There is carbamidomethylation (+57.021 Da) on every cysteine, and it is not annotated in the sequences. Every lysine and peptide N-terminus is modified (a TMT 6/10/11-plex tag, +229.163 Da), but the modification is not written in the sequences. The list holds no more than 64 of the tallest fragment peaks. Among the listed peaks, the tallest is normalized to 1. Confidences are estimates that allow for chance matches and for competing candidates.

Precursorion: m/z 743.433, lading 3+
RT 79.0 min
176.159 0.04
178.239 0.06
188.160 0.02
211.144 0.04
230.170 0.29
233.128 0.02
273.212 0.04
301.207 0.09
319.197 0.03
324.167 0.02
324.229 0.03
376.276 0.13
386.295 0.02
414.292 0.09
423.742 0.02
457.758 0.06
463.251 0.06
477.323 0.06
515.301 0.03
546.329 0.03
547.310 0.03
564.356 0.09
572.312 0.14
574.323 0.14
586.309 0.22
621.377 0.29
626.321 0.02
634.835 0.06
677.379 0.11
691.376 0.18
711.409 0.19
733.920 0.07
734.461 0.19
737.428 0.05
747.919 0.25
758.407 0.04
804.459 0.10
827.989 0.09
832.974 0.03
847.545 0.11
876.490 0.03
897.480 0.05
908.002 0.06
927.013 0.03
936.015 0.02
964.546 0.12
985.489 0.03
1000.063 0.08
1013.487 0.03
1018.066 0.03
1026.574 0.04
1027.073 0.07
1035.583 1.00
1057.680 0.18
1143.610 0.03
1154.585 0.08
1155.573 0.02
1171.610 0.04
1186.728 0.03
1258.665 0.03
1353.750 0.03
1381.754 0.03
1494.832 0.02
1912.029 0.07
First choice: ALCPSRQEPLLIGSTK, 99%
Formula: C92[13C]8H172N24[15N]2O28S
Calculated monoisotopic mass: 2227.2764 Da
Matched intensity: 60%
Bonds covered: 14 of 15
From protein: Fatty acid synthase (FASN, A0ABI7YDG3)
Observed mass: 2227.277 Da
Explained peaks: 211.144 = internal PL; 230.170 = intact tag; 273.212 = a1; 301.207 = b1; 324.229 = internal PLL; 376.276 = y1; 386.295 = a2; 414.292 = b2; 457.758 = b6²⁺; 477.323 = y2; 546.329 = a3; 564.356 = y3; 574.323 = b3; 586.309 = b8²⁺; 621.377 = y4; 626.321 = b9-NH3²⁺; 634.835 = b9²⁺; 691.376 = b10²⁺; 734.461 = y5; 737.428 = parent-H2O³⁺; 747.919 = b11²⁺; 758.407 = b5; 804.459 = b12²⁺; 827.989 = y13²⁺; 832.974 = b13²⁺; 847.545 = y6; 876.490 = b14²⁺; 897.480 = b6-NH3; 908.002 = y14²⁺; 927.013 = b15²⁺; 964.546 = y15²⁺; 1057.680 = y8; 1143.610 = a8; 1154.585 = b8-NH3; 1171.610 = b8; 1186.728 = y9; 1353.750 = a10; 1381.754 = b10; 1494.832 = b11

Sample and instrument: Origin (species): Felis catus. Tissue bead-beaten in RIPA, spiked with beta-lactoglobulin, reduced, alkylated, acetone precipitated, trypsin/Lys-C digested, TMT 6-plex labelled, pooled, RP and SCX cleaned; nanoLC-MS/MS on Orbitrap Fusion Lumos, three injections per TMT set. The sample: material: kidney medulla. The proteins had been digested by trypsin. Acquisition instrument: Orbitrap Fusion Lumos.